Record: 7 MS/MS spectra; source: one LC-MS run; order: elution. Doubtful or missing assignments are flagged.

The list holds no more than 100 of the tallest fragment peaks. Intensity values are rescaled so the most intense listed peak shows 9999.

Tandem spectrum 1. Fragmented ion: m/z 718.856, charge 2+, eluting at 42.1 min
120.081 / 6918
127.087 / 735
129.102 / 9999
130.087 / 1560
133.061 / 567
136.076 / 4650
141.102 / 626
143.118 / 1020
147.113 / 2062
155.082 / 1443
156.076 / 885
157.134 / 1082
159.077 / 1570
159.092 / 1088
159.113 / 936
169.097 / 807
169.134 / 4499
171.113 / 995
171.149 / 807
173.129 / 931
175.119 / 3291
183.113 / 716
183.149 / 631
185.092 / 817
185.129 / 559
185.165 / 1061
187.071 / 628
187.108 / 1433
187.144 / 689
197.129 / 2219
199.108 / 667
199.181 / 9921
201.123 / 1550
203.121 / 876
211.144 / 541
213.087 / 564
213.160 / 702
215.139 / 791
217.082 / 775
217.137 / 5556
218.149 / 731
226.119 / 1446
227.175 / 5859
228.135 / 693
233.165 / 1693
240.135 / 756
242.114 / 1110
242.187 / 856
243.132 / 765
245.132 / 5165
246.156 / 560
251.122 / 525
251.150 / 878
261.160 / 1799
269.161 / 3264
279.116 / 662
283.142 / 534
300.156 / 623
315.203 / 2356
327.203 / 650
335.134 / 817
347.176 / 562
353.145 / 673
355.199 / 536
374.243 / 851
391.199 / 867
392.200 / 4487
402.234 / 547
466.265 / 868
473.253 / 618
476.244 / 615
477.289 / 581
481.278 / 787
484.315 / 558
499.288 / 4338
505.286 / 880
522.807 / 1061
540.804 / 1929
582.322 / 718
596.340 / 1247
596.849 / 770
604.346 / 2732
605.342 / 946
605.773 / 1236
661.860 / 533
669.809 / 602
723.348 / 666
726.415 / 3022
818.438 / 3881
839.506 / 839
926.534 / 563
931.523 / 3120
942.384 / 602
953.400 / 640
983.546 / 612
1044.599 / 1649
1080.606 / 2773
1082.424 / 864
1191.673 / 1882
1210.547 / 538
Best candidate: LLKEDDSYGFHL
Estimated probability: 0.60
Annotation:
120.081 → F immonium
136.076 → Y immonium
199.181 → a2
227.175 → b2
251.150 → y2-H2O
269.161 → y2
392.200 → b7-H2O^2+
473.253 → y4
484.315 → b4
582.322 → b5-NH3
605.773 → y10^2+
723.348 → y6
953.400 → y8
1210.547 → y10

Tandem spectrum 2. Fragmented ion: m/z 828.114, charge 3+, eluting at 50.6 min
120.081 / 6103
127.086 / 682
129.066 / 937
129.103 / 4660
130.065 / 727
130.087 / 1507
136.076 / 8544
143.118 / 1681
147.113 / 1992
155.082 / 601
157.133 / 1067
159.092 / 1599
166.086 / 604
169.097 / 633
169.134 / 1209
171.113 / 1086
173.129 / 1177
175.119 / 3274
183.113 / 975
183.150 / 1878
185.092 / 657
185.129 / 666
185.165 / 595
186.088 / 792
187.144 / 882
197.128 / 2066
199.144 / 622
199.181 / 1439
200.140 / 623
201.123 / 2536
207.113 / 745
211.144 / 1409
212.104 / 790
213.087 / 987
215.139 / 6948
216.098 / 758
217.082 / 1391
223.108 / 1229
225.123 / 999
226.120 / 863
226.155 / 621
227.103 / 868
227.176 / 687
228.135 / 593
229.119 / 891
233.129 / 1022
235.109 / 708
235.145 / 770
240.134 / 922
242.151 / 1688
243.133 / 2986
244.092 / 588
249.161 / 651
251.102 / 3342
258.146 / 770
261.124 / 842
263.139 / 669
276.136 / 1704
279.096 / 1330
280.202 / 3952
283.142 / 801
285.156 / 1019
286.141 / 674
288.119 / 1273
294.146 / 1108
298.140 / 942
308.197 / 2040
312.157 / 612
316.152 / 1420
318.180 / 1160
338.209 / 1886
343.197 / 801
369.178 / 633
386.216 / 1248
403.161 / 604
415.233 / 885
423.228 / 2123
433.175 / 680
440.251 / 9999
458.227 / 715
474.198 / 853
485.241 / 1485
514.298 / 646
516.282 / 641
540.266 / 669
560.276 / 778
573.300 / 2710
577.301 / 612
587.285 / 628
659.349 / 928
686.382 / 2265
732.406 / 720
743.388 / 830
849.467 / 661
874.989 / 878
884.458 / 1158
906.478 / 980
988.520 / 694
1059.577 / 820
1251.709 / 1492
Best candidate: EILSDIN(deam)GIM(ox)KPGLNAILGPTGGGK
Estimated probability: 0.65
Annotation:
129.103 → y1-H2O
130.087 → y1-NH3
147.113 → y1
215.139 → a2
225.123 → b2-H2O
243.133 → b2
318.180 → y4
338.209 → b3-H2O
516.282 → y6
540.266 → b5-H2O
573.300 → y7
686.382 → y8
906.478 → y19^2+
1251.709 → y14

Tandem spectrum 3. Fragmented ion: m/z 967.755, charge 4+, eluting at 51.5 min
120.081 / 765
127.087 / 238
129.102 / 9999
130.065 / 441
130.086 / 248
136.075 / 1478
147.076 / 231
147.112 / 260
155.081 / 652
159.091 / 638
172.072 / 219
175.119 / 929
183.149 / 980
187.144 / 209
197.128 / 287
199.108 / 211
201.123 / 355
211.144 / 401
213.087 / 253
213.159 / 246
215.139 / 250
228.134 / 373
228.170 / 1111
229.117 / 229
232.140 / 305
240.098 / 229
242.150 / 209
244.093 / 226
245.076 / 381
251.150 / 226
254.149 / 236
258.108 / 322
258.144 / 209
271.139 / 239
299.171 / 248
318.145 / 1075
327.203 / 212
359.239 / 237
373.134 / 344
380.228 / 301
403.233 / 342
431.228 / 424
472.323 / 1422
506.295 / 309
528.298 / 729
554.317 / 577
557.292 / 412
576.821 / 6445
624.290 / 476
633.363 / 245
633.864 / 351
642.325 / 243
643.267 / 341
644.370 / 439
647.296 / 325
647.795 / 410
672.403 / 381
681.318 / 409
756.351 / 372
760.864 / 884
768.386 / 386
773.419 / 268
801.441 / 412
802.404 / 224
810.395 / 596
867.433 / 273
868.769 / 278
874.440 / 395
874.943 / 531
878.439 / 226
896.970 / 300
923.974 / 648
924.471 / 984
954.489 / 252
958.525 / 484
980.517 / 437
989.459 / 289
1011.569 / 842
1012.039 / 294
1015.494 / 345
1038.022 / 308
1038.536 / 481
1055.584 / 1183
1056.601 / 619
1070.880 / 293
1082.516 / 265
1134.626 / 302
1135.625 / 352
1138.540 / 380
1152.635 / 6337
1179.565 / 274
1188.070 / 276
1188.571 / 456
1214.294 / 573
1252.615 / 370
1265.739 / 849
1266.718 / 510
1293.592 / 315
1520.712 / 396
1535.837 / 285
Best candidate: VKPGYLGTAFAHYDVQVIDEQGNVLPPGKEGDIAIR selected as M+1
Estimated probability: 0.45
Could also be: VKPGYLGTAFAHYDVQVIDEQGN(deam)VLPPGKEGDIAIR 0.25; VKPGYLGTAFAHYDVQ(deam)VIDEQGNVLPPGKEGDIAIR 0.15
Annotation (best match):
120.081 → F immonium
127.087 → internal PG-CO
136.075 → Y immonium
155.081 → internal PG
172.072 → internal GN
175.119 → y1
201.123 → internal ID-CO
211.144 → b2-NH3
213.159 → internal VI
228.134 → internal VQ
228.170 → b2
229.117 → internal ID
240.098 → internal EQ-H2O
245.076 → internal DE
258.108 → internal EQ
258.144 → internal KE
271.139 → internal GNV
318.145 → internal PGY
327.203 → internal VQV
359.239 → y3
373.134 → internal DEQ
380.228 → internal PPGK
431.228 → internal PGYL
472.323 → y4
528.298 → y10^2+
576.821 → y11^2+
633.363 → y12^2+
633.864 → y12^2+ isotope
644.370 → y6
773.419 → y7
874.440 → b16^2+
874.943 → b16^2+ isotope
896.970 → y17^2+
923.974 → b17^2+
924.471 → b17^2+ isotope
954.489 → y18^2+
958.525 → y9
980.517 → b18^2+
1038.022 → b19^2+
1055.584 → y10
1134.626 → y11-H2O
1135.625 → y11-H2O isotope
1152.635 → y11
1535.837 → y15

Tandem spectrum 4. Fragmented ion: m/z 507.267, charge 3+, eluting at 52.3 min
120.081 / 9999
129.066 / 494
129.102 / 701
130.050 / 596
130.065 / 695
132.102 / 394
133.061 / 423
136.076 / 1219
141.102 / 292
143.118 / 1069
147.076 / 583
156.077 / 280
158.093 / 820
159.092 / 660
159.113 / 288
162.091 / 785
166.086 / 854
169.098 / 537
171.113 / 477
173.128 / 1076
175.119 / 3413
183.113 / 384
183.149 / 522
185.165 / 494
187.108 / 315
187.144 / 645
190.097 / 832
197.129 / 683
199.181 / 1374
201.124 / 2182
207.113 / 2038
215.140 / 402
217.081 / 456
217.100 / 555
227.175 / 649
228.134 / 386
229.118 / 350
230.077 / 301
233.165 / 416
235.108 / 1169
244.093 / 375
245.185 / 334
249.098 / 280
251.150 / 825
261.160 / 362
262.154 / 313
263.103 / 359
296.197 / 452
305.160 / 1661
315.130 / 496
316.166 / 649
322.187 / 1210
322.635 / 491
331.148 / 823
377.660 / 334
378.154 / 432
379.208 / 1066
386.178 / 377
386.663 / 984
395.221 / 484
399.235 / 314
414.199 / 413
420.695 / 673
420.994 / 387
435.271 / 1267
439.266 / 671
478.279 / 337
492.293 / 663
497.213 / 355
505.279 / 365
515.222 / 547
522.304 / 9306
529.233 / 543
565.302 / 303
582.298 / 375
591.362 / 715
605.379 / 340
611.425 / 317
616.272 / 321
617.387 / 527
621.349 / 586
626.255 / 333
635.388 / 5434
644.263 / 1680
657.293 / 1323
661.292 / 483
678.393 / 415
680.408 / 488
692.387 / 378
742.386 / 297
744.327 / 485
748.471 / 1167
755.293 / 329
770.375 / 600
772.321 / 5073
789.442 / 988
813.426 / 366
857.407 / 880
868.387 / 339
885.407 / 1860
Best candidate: N(deam)NREEQIISLFR
Estimated probability: 0.60
Could also be: NN(deam)REEQIISLFR 0.35
The doubt is over which residue is modified.
Annotation (best match):
120.081 → F immonium
158.093 → y1-NH3
173.128 → internal IS-CO
175.119 → y1
183.113 → internal IS-H2O
199.181 → internal II-CO
201.124 → internal IS
227.175 → internal II
230.077 → b2
233.165 → internal LF-CO
261.160 → internal LF
305.160 → y2-NH3
322.187 → y2
322.635 → b5^2+
377.660 → b6-H2O^2+
378.154 → b6-NH3^2+
386.178 → b3
386.663 → b6^2+
435.271 → y3
497.213 → b4-H2O
505.279 → y4-NH3
515.222 → b4
522.304 → y4
529.233 → internal NREE
616.272 → a5
626.255 → b5-H2O
635.388 → y5
644.263 → b5
744.327 → a6
748.471 → y6
755.293 → b6-NH3
772.321 → b6
857.407 → a7
868.387 → b7-NH3
885.407 → b7

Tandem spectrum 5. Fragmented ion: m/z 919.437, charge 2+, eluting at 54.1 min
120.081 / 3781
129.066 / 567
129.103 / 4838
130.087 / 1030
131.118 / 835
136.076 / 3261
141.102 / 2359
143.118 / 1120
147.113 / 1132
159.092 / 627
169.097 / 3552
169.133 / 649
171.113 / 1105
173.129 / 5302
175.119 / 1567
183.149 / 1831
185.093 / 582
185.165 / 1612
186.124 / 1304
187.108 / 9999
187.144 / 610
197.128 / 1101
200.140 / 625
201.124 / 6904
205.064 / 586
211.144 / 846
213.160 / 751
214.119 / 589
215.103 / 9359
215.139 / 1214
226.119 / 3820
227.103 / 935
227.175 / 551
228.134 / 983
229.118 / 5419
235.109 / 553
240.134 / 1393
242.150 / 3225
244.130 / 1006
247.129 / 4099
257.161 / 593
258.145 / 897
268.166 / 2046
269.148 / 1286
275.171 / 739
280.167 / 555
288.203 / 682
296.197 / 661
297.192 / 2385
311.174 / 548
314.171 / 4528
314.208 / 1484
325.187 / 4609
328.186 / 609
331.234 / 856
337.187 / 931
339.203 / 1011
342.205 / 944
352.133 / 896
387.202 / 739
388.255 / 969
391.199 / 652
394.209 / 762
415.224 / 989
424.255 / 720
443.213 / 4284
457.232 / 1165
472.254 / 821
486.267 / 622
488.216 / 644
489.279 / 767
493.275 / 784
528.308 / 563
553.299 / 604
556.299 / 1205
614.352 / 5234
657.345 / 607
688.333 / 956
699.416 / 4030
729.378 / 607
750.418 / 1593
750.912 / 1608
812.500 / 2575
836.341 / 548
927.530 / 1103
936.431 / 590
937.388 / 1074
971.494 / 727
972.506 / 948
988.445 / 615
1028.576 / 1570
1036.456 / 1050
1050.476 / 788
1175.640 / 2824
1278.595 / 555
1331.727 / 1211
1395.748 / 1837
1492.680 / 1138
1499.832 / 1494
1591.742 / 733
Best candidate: DVVELTDDTFDKNVLD
Estimated probability: 0.99
Annotation:
120.081 → F immonium
187.108 → a2
215.103 → b2
229.118 → y2-H2O
247.129 → y2
314.171 → b3
328.186 → y3-H2O
342.205 → internal VEL
391.199 → internal FDK
443.213 → b4
556.299 → b5
657.345 → b6
988.445 → b9
1492.680 → b13
1591.742 → b14

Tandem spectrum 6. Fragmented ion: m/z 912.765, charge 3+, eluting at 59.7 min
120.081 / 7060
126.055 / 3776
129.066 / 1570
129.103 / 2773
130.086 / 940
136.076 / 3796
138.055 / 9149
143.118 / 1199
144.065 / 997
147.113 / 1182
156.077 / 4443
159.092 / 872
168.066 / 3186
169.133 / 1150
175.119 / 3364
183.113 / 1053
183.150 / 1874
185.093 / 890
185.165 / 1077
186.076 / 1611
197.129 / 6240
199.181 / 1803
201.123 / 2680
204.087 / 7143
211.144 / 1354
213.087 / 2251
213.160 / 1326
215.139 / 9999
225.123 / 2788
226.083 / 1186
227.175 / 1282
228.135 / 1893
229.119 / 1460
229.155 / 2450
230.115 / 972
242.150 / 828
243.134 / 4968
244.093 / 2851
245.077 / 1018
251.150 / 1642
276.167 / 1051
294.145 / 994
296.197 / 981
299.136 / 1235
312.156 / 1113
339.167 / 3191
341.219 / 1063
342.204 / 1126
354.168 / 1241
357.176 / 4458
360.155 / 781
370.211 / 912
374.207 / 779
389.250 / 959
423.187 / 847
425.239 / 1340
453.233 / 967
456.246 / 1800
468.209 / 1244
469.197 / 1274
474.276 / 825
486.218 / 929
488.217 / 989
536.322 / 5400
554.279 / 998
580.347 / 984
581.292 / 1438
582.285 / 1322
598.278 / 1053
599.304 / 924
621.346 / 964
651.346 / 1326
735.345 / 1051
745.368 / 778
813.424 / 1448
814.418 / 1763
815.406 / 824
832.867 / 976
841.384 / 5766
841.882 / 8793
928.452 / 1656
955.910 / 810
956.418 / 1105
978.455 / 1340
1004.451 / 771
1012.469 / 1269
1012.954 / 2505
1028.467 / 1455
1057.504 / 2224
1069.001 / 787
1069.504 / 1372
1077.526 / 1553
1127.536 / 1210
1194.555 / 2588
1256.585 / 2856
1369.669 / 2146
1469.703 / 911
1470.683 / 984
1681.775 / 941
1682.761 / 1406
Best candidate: EIENLILN(deam)DPDFQHEDYNFLTR
Estimated probability: 0.98
Annotation:
120.081 → F immonium
136.076 → Y immonium
175.119 → y1
215.139 → a2
225.123 → b2-H2O
243.134 → b2
276.167 → y2
339.167 → internal IEN-H2O
341.219 → internal NLI
342.204 → internal ILN(deam)
354.168 → b3-H2O
357.176 → internal IEN
360.155 → internal PDF
389.250 → y3
468.209 → b4-H2O
469.197 → b4-NH3
486.218 → b4
488.217 → internal PDFQ
536.322 → y4
581.292 → b5-H2O
582.285 → b5-NH3
599.304 → b5
735.345 → y11^2+
813.424 → y6
832.867 → y13-NH3^2+
841.384 → y13^2+
841.882 → y13^2+ isotope
928.452 → y7
956.418 → y15^2+
1004.451 → y16-NH3^2+
1012.954 → y16^2+
1057.504 → y8
1069.504 → y17^2+
1194.555 → y9
1469.703 → y11
1681.775 → y13

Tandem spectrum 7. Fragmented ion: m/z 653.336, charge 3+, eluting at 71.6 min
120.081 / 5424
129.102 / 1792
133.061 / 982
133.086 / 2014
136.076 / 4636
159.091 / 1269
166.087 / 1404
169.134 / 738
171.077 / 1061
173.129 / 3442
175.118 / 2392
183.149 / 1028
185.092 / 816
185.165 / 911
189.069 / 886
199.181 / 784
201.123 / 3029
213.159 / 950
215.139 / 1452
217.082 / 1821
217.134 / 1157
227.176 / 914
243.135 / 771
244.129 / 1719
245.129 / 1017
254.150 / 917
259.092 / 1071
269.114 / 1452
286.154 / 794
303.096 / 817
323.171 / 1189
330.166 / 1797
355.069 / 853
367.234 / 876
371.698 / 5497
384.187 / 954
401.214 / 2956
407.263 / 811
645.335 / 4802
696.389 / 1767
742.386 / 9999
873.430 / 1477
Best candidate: TDILATVLEEMPPFPER
Estimated probability: 0.90
Annotation:
120.081 → F immonium
173.129 → internal TV-CO
175.118 → y1
185.165 → internal VL-CO
199.181 → internal IL-CO
201.123 → internal TV
213.159 → internal VL
215.139 → internal LE-CO
217.082 → b2
217.134 → internal PF-CO
227.176 → internal IL
243.135 → internal LE
245.129 → internal PF
259.092 → internal EE
286.154 → y2-H2O
323.171 → y5^2+
330.166 → b3
371.698 → y6^2+
384.187 → y3-NH3
401.214 → y3
645.335 → y5
696.389 → b7-H2O
742.386 → y6
873.430 → y7

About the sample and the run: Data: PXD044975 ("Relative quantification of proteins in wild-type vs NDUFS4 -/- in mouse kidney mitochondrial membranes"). The sample was prepared from Mus musculus. Recorded for this sample: material: kidney mitochondrial membranes; genotype: wild type; health: healthy; time: age 4-5 weeks. The protease here was trypsin. Setup: Q Exactive HF, HCD.